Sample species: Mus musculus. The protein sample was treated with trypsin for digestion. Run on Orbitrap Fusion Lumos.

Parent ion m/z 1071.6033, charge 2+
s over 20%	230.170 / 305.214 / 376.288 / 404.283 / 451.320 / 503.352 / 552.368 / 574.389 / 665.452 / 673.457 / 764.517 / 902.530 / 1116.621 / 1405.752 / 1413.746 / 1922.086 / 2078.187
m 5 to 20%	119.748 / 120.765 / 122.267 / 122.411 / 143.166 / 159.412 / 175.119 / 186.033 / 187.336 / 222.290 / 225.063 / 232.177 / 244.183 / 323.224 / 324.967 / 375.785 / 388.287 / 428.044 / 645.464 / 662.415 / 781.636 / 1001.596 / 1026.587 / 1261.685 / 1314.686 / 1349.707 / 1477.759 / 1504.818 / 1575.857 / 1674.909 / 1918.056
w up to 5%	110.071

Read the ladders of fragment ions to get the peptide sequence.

Precursor m/z 1071.6033 at 2+ works out to 2141.192 Da neutral mass.

We read the y series from the C-terminus, starting from water plus a proton (19.018):
y1 451.320: +432.302 = K(+304.21)
y2 552.368: +101.048 = T
y3 665.452: +113.084 = L/I
y4 764.517: +99.065 = V
y6 1026.587: +262.070 = a gap that fits D + M(+15.99), or M + M (order open)
How far from the last y ion to MH+? 1115.61 = an unassigned stretch

Reading from the N-terminal end, the b series starts at a proton (1.007):
b1 404.283: +403.276 = V with the terminal +304.21
b2 503.352: +99.069 = V
b3 574.389: +71.037 = A
b4 673.457: +99.068 = V
b(n) 902.530: +229.073 = a gap that fits D + N (order open)
b(n) 1001.596: +99.066 = V
b(n) 1116.621: +115.025 = D
b(n) 1477.759: +361.138 = an unassigned stretch
Delta (MH+ - H2O - last b): 646.43 = an unassigned stretch

So far the sequence reads (+304.21)-VVAV[229.073]VD[262.070]VLTK(+304.21), with masses in place of the unread parts. Leu and Ile weigh the same, so both are written L.

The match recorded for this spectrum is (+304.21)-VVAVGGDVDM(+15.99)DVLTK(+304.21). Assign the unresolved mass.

Gap 229.073 -> GGD (229.070)
Gap 262.070 -> M(+15.99)D (262.062)
The peptide's calculated mass is 2141.190 Da.

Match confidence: confident
Fragment matches: tag ion 305.214, a1 376.288, b1 404.283, y1 451.320, b2 503.352, y2 552.368, b3 574.389, a4 645.464, y3 665.452, b4 673.457, y4 764.517, b7 902.530, b8 1001.596, y6 1026.587, b9 1116.621, b11-CH4SO 1314.686, y11-CH4SO 1405.752, b12 1477.759, y12-CH4SO 1504.818, y13-CH4SO 1575.857